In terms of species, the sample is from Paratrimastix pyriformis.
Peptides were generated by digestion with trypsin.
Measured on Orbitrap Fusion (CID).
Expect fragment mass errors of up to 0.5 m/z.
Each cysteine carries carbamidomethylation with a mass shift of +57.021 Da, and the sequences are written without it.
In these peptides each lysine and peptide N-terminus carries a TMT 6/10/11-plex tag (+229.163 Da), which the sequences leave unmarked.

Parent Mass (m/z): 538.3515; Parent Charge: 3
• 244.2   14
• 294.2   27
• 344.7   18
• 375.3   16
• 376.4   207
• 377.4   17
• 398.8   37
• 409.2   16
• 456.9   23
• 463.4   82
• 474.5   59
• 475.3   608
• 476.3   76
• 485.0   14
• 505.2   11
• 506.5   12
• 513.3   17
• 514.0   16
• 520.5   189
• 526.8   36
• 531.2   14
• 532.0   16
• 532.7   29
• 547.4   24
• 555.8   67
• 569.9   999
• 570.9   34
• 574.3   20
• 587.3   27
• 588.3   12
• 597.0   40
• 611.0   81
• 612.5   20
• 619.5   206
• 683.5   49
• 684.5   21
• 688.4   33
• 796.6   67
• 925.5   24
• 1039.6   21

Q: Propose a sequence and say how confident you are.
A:
1) VILGALENVVK - firm, 99%

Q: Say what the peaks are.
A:
- y1, 376.4
- y1 M+1, 377.4
- b6++, 398.8
- y6-H2O++, 456.9
- b7++, 463.4
- y2, 475.3
- y2 M+1, 476.3
- b8++, 520.5
- precursor-H2O+++, 532.7
- b9++, 569.9
- y3, 574.3
- b10++, 619.5
- b5, 683.5
- b5 M+1, 684.5
- y4, 688.4
- b6, 796.6
- b7, 925.5
- b8, 1039.6

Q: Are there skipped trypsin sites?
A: Zero.

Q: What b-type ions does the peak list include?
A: b5, b6, b7, b8, b9 and b10.

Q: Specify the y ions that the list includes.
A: y1, y2, y3 and y4.